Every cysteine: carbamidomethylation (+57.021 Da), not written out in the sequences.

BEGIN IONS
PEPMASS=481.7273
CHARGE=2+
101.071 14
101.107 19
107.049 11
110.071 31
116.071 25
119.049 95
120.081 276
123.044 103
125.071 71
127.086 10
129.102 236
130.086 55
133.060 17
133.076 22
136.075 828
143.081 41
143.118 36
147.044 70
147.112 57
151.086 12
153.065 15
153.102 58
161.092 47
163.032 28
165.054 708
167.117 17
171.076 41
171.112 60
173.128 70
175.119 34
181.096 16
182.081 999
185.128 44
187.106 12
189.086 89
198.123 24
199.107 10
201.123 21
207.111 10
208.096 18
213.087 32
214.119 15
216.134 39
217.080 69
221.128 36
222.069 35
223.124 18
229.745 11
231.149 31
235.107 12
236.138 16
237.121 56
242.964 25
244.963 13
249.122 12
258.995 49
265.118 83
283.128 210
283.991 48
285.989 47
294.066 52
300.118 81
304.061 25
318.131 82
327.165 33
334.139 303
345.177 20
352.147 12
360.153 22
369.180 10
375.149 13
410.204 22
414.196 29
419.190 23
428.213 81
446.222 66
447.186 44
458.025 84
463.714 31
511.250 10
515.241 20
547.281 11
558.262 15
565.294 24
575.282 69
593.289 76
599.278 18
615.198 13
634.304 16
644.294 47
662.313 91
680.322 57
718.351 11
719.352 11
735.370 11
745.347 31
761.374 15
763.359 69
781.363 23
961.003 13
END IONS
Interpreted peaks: 182.08 (y(1)), 283.13 (y(2)), 216.13 (b(2)), 345.18 (b(3)), 446.22 (b(4)), 593.29 (b(5)), 680.32 (b(6)), 781.36 (b(7)), 265.12 (y(2)-H2O), 352.15 (y(3)-H2O), 198.12 (b(2)-H2O), 199.11 (b(2)-NH3), 327.17 (b(3)-H2O), 428.21 (b(4)-H2O), 575.28 (b(5)-H2O), 662.31 (b(6)-H2O), 763.36 (b(7)-H2O), 101.11 (a(1)), 565.29 (a(5)), 161.09 (internal-ST-CO), 171.08 (internal-ST-H2O), 189.09 (internal-ST), 207.11 (internal-FS-CO), 217.08 (internal-SE), 221.13 (internal-TF-CO), 235.11 (internal-FS), 249.12 (internal-TF), 120.08 (immonium F), 136.08 (immonium Y)
Ranked matches:
#1 KSETFSTY (99%)
Chemical formula: C43H63N9O16
Monoisotopic mass: 961.4393 Da
Matched intensity: 50%
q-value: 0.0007
Neutral mass: 961.440 Da

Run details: The analysed material came from Saccharomycopsis capsularis. The study asks whether the conserved tRNA-Leu(CAG) gene of Saccharomycopsis yeasts causes CUG codons to be read as leucine as well as serine, particularly in meiosis and sporulation genes. This dataset holds shotgun proteomics of sporulating Saccharomycopsis capsularis strain CBS 5064 cultures, searched for CUG-site amino acid identity. Cells scraped from sporulation plates; PreOmics iST lysis, reduction, alkylation, LysC/trypsin digestion, with or without iST fractionation; C18 nanoLC (60 or 180 min) on Q Exactive, data-dependent top-12 HCD. Sample conditions: strain: CBS 5064; material: cells; treatment: sporulation conditions; medium: YM agar; time: 24 days at 25 °C. Digestion protease: trypsin. Spectra from Q Exactive. The software merged each recognised isotope cluster into one peak at charge 1.